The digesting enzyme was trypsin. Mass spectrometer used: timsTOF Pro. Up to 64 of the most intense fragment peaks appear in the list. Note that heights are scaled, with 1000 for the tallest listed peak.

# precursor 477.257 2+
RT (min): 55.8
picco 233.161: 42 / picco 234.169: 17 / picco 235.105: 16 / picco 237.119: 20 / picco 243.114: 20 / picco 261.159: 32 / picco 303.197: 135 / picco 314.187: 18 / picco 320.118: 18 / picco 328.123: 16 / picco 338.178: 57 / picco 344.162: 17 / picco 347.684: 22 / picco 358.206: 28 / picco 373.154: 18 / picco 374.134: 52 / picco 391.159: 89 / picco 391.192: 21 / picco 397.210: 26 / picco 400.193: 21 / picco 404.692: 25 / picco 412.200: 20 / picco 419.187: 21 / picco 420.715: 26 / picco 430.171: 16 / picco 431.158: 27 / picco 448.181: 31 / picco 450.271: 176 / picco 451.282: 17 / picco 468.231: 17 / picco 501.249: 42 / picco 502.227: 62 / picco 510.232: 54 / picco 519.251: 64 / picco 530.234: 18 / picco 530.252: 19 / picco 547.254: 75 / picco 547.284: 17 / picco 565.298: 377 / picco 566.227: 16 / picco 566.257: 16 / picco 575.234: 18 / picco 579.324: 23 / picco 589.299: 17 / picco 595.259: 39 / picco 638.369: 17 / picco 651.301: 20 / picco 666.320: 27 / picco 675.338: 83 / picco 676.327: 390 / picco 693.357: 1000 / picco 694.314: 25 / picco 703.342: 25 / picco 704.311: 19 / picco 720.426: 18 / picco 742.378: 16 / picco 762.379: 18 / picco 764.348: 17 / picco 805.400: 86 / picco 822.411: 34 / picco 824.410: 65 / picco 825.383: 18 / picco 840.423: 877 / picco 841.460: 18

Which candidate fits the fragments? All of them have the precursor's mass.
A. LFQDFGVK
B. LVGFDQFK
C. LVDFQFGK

The answer is A.

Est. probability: 99%
Identified fragments: 233.161 [a2], 261.159 [b2], 303.197 [y3], 338.178 [y6-H2O++], 391.159 [int FQD], 412.200 [y7-NH3++], 420.715 [y7++], 448.181 [int QDFG], 450.271 [y4], 547.284 [y5-H2O], 565.298 [y5], 651.301 [b5], 675.338 [y6-H2O], 676.327 [y6-NH3], 693.357 [y6], 822.411 [y7-H2O], 840.423 [y7]